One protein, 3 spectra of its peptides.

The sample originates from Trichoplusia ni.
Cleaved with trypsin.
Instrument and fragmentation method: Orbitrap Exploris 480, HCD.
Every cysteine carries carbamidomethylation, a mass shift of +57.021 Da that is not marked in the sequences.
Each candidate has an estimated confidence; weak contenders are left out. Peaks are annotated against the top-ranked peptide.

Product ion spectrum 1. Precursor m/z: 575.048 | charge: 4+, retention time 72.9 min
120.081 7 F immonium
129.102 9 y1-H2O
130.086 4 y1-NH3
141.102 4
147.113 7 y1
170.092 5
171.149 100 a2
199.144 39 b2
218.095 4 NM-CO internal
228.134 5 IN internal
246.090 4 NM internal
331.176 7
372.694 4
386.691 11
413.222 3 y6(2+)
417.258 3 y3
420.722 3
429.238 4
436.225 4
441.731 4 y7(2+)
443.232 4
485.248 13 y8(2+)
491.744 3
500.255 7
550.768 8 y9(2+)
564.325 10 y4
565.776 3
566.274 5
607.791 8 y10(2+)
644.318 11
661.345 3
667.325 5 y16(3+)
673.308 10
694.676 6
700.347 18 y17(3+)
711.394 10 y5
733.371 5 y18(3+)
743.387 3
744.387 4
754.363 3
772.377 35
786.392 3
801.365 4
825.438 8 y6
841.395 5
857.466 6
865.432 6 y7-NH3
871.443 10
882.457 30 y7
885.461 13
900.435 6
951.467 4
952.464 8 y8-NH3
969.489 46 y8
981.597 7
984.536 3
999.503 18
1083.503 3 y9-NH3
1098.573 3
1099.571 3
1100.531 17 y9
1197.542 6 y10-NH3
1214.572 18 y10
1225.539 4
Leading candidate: VVVVRCEQINMSGNFFRNK (prob. 0.99)

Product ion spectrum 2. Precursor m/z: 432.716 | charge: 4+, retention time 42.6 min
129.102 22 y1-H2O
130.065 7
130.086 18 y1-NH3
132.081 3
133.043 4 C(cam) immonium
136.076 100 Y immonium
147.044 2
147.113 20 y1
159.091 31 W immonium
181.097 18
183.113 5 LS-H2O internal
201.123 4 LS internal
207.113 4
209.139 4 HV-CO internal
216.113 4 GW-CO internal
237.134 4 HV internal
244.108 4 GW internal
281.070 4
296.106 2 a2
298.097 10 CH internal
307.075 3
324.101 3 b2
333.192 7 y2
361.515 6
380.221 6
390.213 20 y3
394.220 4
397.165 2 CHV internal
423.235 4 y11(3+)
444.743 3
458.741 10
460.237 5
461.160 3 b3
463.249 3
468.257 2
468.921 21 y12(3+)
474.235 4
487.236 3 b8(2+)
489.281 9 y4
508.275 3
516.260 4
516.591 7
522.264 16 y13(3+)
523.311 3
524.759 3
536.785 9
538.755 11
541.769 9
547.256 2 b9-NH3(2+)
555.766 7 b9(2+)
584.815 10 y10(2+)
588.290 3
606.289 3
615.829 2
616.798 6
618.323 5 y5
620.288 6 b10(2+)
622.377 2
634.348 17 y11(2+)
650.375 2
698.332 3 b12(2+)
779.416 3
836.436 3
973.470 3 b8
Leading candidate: YCHVGRLSHEVGWK (prob. 0.99)

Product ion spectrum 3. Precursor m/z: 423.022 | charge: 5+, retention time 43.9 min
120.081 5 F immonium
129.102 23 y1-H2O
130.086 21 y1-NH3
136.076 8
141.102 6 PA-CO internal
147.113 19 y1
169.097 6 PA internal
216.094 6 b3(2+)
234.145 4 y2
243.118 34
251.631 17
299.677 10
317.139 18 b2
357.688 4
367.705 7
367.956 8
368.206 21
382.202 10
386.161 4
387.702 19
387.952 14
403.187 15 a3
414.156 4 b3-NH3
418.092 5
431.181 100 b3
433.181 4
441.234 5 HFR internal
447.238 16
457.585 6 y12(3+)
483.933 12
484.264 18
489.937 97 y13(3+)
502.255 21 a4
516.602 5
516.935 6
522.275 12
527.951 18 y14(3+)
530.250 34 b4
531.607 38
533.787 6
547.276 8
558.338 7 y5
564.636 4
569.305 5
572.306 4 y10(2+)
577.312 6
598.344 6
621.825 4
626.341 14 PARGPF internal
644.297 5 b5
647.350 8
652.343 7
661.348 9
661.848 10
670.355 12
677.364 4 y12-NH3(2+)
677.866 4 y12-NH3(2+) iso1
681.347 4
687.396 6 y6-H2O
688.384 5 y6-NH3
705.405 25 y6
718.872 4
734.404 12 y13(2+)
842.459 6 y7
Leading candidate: RCNVNPARGPFHFRAPSK (prob. 0.99)

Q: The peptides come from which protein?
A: Large ribosomal subunit protein uL13 (LOC113507777, A0A7E5X019).

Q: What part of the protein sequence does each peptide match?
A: VVVVRCEQINMSGNFFRNK (35-53), RCNVNPARGPFHFRAPSK (63-80), YCHVGRLSHEVGWK (137-150).

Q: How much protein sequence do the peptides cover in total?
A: Of the 204 residues in the protein, the peptides cover 51, or 25%.